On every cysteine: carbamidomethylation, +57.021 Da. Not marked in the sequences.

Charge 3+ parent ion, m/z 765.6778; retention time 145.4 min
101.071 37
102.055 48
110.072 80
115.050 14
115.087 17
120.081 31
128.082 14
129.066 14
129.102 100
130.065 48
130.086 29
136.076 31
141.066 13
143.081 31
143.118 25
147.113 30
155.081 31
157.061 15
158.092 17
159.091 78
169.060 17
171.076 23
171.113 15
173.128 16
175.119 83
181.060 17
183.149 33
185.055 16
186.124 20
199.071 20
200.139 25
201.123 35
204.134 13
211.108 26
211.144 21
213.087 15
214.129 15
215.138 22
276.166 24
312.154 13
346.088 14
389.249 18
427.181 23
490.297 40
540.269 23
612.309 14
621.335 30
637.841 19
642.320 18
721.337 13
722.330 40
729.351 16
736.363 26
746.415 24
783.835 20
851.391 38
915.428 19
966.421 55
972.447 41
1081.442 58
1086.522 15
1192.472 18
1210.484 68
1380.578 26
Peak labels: [(102.055, "immonium E"), (158.092, "y1-NH3"), (159.091, "immonium W"), (171.076, "b4-NH3 2+"), (175.119, "y1"), (186.124, "b2"), (276.166, "y2"), (346.088, "internal-DDD"), (389.249, "y3"), (490.297, "y4"), (621.335, "y5"), (642.320, "b7"), (729.351, "b8"), (736.363, "y6"), (783.835, "y13 2+"), (851.391, "y7"), (915.428, "b9"), (966.421, "y8"), (972.447, "b10"), (1081.442, "y9"), (1192.472, "y10-H2O"), (1210.484, "y10"), (1380.578, "y12")]
First choice: GKGDGNISWGLEDDDDMTLTR (0.99)
Mods: none; Elemental formula: C94H147N27O38S; Calculated mass: 2294.0121 Da; Precursor mass error: -0.2 ppm; Intensity explained: 43%; Bonds covered: 15 of 20; From protein: BMA-UEV-1 (bma-uev-1, A0A0H5S385); Species: Brugia malayi; Precursor neutral mass: 2294.012 Da

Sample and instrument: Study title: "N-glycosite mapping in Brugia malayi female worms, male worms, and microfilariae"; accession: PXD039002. Taxon: Brugia malayi. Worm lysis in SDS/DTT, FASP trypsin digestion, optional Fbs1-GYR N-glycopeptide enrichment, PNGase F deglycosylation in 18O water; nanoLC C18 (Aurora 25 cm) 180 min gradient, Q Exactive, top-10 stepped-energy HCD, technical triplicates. Recorded for this sample: material: whole worms; time: adult male; treatment: PNGase F deglycosylation in 18O water; extract: total tryptic peptides (no enrichment). The enzyme used for digestion was trypsin. Run on Q Exactive.